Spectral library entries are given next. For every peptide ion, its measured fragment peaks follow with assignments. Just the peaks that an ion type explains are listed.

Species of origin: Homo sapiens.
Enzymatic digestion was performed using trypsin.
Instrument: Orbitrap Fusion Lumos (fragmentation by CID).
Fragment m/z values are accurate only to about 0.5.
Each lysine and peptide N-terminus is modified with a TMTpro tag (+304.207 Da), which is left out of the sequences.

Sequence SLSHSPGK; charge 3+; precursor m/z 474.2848
303.2[11] <y3^2>, 365.1[10] <b4^2>, 408.8[55] <b5^2>, 451.3[14] <y1>, 452.3[6] <y1 iso1>, 457.6[23] <b6^2>, 459.0[24] <y6^2>, 468.2[100] <p-18^3>,
605.3[24] <y3>, 606.3[3] <y3 iso1>
Estimated confidence: 95%

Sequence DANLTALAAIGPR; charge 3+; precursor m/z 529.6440
272.1[16] <y2>, 329.1[55] <y3>, 410.0[10] <b5^2>, 436.5[36] <b6-18^2>, 442.1[19] <y4>, 443.0[4] <y4 iso1>, 445.4[11] <b6^2>, 502.2[43] <b7^2>,
513.1[22] <y5>, 514.2[3] <y5 iso1>, 523.5[11] <p-18^3>, 537.9[20] <b8^2>, 573.3[80] <b9^2>, 584.1[19] <y6 or y12^2>, 629.9[100] <b10^2>, 658.3[40] <b11^2>,
697.3[13] <y7>, 698.3[5] <y7 iso1>, 768.3[5] <y8>, 869.3[3] <y9>
Estimated confidence: 99%

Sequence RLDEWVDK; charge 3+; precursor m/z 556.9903
345.2[100] <b3^2>, 409.8[41] <b4^2>, 451.2[50] <y1>, 452.1[9] <y1 iso1>, 502.9[25] <b5^2>, 551.1[16] <p-18^3>, 566.2[32] <y2>, 567.2[7] <y2 iso1>,
610.0[98] <b7^2>, 665.3[12] <y3>, 801.3[9] <b4-17>, 851.4[14] <y4>, 852.3[6] <y4 iso1>, 980.4[24] <y5>, 981.4[9] <y5 iso1>, 1218.5[6] <b7>
Estimated confidence: 99%

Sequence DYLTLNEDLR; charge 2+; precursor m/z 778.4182
288.1[43] <y2>, 420.1[21] <b1>, 565.2[9] <b2-18>, 583.1[10] <b2>, 678.2[11] <b3-18>, 679.3[11] <b3-17>, 696.2[25] <b3>, 742.2[24] <y6-17>,
769.4[72] <p-18^2>, 860.2[24] <y7>, 892.3[9] <b5-18>, 910.4[11] <b5>, 1136.5[27] <y9>, 1153.4[10] <b7>, 1268.5[100] <b8>
Estimated confidence: 95%

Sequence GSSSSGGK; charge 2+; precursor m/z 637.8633
362.2[11] <b1>, 449.2[9] <b2>, 451.1[11] <y1>, 565.3[22] <y3>, 623.0[28] <b4>, 628.6[100] <p-18^2>, 652.4[15] <y4>, 710.2[9] <b5>,
721.3[6] <y5-18>, 739.2[10] <y5>, 824.3[7] <b7>, 826.3[15] <y6>, 913.3[12] <y7>
Estimated confidence: 99%

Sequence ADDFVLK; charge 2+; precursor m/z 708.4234
376.0[22] <b1>, 451.1[86] <y1>, 452.1[14] <y1 iso1>, 491.1[51] <b2>, 564.3[61] <y2>, 606.1[100] <b3>, 607.1[11] <b3 iso1>, 663.3[38] <y3>,
699.3[79] <p-18^2>, 753.2[31] <b4>, 810.4[87] <y4>, 852.3[45] <b5>, 925.4[43] <y5>, 965.3[49] <b6>, 1040.5[16] <y6>
Estimated confidence: 99%